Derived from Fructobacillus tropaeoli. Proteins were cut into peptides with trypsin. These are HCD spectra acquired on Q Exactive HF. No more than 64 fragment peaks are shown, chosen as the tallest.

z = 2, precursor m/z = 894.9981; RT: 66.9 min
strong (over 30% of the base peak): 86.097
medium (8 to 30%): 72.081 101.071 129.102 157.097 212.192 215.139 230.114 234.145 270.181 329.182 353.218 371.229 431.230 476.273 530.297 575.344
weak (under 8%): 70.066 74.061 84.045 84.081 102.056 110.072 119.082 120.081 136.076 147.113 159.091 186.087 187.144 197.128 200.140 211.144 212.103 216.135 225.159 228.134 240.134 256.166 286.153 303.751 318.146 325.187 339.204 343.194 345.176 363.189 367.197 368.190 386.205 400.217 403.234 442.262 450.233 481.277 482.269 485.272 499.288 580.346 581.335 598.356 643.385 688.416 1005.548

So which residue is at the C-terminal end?
Lysine, K.

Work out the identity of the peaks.
147.113	y1
234.145	y2
363.189	y3
476.273	y4
575.344	y5
157.097	b2
270.181	b3
371.229	b4
499.288	b5
598.356	b6
216.135	y2-H2O
345.176	y3-H2O
353.218	b4-H2O
481.277	b5-H2O
580.346	b6-H2O
581.335	b6-NH3
129.102	a2
187.144	int. IT-CO
197.128	int. IT-H2O
200.140	int. QV-CO
212.103	int. TQ-H2O
215.139	int. IT
228.134	int. QV
230.114	int. TQ
286.153	int. VW
318.146	int. PGY
329.182	int. TQV
431.230	int. PGYI
530.297	int. PGYIV
643.385	int. PGYIVL
70.066	Imm-P
72.081	Imm-V
74.061	Imm-T
84.045	Imm-E-H2O
84.081	Imm-K-NH3
86.097	Imm-L/I
101.071	Imm-Q
102.056	Imm-E
136.076	Imm-Y
159.091	Imm-W

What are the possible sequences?
GVITQVWPGYIVLESK
Confidence in the match: 0.99

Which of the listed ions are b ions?
b2, b3, b4, b5 and b6.

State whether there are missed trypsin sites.
It has none.

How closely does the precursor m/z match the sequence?
By calculation the m/z is 894.9984, which means an error of -0.3 ppm.

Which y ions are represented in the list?
y1, y2, y3, y4 and y5.